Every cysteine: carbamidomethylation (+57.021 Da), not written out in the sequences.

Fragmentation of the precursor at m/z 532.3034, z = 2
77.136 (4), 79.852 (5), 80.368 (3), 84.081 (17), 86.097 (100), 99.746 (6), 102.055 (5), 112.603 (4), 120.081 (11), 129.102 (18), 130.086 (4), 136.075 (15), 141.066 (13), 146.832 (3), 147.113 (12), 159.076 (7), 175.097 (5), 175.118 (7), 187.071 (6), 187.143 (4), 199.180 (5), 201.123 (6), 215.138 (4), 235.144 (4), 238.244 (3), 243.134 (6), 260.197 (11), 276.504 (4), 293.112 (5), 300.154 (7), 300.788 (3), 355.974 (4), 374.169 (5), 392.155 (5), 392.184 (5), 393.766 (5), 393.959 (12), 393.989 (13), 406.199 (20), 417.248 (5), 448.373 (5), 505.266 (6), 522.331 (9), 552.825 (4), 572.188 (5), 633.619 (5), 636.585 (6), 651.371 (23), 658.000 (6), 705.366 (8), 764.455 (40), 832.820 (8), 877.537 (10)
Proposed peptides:
1. ADLLEYVIK: 99%
Mods: none; Formula: C50H82N10O15; Mass error: -3.6 ppm; Explained intensity: 65%; From protein: S-adenosylmethionine synthase (A0A3Q0KBJ2); Protein positions: 217-225; Protein's organism: Schistosoma mansoni; Neutral mass: 1062.592 Da
Interpreted peaks:
- y1 +K, 147.113
- y2 +I, 260.197
- y4 +YV, 522.331
- y5 +E, 651.371
- y6 +L, 764.455
- y7 +L, 877.537
- b2 +AD, 187.071
- b3 +L, 300.154
- y1-H2O, 129.102
- y1-NH3, 130.086
- a2, 159.076
- int. LE-CO, 215.138
- int. LE, 243.134
- int. EY, 293.112
- int. EYV-H2O, 374.169
- int. EYV, 392.184
- int. LEY, 406.199
- int. LEYV, 505.266
- immonium K-NH3, 84.081
- immonium L/I, 86.097
- immonium E, 102.055
- immonium Y, 136.075

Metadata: The sample analysed here came from Schistosoma mansoni. Sample details: material: esophageal fragment of adult worm; time: adult, 45 days after mouse infection. Enzyme used for proteolysis: trypsin. Spectra from Q Exactive HF.